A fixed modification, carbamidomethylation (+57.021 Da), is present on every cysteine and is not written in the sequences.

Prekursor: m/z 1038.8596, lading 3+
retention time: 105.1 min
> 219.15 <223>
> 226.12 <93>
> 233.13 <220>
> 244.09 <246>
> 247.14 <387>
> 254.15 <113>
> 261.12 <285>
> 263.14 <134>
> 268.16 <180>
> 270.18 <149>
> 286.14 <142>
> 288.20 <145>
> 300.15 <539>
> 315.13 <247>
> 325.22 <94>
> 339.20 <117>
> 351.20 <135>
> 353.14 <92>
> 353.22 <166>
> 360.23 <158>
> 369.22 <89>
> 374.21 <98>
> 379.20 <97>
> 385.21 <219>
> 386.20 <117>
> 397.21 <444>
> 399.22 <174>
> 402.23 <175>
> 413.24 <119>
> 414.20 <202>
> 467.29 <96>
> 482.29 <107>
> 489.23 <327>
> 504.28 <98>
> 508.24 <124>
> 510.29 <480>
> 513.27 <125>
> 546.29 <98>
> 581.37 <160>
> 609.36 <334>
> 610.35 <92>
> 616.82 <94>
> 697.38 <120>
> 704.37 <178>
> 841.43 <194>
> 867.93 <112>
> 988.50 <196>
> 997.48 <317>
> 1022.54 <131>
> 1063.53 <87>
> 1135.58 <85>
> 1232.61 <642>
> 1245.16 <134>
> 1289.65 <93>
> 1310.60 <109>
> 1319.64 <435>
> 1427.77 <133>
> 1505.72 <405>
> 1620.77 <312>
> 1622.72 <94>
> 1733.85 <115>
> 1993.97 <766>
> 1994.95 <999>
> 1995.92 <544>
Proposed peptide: VVADQPLGELVPYIDWSPFFHTWELR, confident, 99%
Matched intensity: 57%
Bonds covered: 15 of 25
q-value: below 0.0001
Organism: Nitrospira moscoviensis
Residues the ladder does not order: V1-A3, P6-L10, P12-Y13, T22-E24, L25-R26
Fragment matches: 288.20 y2, 704.37 y5, 841.43 y6, 988.50 y7, 1135.58 y8, 1232.61 y9, 616.82 y9++, 1319.64 y10, 1505.72 y11, 1620.77 y12, 1733.85 y13, 1993.97 y15, 997.48 y15++, 270.18 b3, 385.21 b4, 513.27 b5, 1022.54 b10, 268.16 int. PLG, 286.14 int. VAD, 300.15 int. LGE, 315.13 int. ADQ, 339.20 int. QPL, 374.21 int. PYI, 397.21 int. PLGE, 399.22 int. GELV, 413.24 int. LGEL, 414.20 int. VADQ, 489.23 int. PYID, 510.29 int. PLGEL, 609.36 int. PLGELV

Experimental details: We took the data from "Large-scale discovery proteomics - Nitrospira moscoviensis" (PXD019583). The biological source of the sample is Nitrospira moscoviensis. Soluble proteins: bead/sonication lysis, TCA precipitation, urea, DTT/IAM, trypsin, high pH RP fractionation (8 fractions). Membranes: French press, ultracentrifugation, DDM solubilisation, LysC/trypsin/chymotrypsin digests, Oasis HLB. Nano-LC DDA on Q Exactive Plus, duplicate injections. The sample: run type: fraction series; strain: M-1; genome: NZ_CP011801.1; material: cells; medium: NOB mineral salts medium with nitrite; setting: membrane bioreactor, steady state; extract: soluble protein fraction, high pH reversed-phase fractionated; fraction: high pH fraction 8. The protease used was trypsin.